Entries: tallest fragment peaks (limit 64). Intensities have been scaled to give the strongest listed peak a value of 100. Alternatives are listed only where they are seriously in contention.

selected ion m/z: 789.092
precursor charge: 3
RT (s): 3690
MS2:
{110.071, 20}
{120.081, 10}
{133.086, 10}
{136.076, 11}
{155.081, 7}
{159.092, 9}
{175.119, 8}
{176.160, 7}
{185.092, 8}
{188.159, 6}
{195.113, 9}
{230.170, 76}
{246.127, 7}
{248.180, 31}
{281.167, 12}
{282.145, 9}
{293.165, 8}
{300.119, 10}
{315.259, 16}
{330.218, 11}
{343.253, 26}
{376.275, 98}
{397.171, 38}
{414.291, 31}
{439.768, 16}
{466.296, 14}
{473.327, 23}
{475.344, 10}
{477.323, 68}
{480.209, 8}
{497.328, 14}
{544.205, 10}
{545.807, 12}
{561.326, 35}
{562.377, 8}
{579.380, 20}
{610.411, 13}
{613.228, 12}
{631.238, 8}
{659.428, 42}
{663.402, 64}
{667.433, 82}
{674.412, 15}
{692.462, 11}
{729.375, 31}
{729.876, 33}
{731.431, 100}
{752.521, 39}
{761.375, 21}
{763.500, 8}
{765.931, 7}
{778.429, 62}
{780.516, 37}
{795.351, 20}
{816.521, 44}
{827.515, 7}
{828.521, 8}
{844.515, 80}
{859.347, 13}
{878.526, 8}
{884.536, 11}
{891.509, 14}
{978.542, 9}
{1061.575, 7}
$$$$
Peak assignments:
- 376.275: y1 +K[TMT6plex]
- 477.323: y2 +T
- 663.402: y3 +W
- 778.429: y4 +D
- 891.509: y5 +I
- 978.542: y6 +S
- 761.375: y11^2+
- 343.253: b1 +[TMT6plex]-I
- 414.291: b2 +A
- 561.326: b3 +M[Oxidation]
- 674.412: b4 +L
- 731.431: b5 +G
- 844.515: b6 +I
- 1061.575: y7-CH4SO
- 729.375: y11-CH4SO^2+
- 497.328: b3-CH4SO
- 610.411: b4-CH4SO
- 667.433: b5-CH4SO
- 780.516: b6-CH4SO
- 315.259: a1
- 816.521: a6
- 185.092: PS internal
- 195.113: PP internal
- 282.145: PPS internal
- 300.119: PSD internal
- 397.171: PPSD internal
- 544.205: PPSDM[Oxidation] internal
- 631.238: PPSDM[Oxidation]S internal
- 159.092: imm W
- 230.170: whole tag
- 729.876: y11-CH4SO^2+ M+1
ID: [TMT6plex]-IAM[Oxidation]LGIPPSDM[Oxidation]SIDWTK[TMT6plex]
Est. probability: 0.99
PTMs: a TMT 6/10/11-plex tag on the N-terminus, oxidation on M3, oxidation on M11 and a TMT 6/10/11-plex tag on K17
Elemental formula: C100[13C]8H175N21[15N]2O31S2
Calculated mass: 2364.2475 Da
Matched intensity: 71%
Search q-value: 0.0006
Observed mass: 2364.254 Da
Residues the ladder does not order: P7-M11

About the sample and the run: The protease here was trypsin.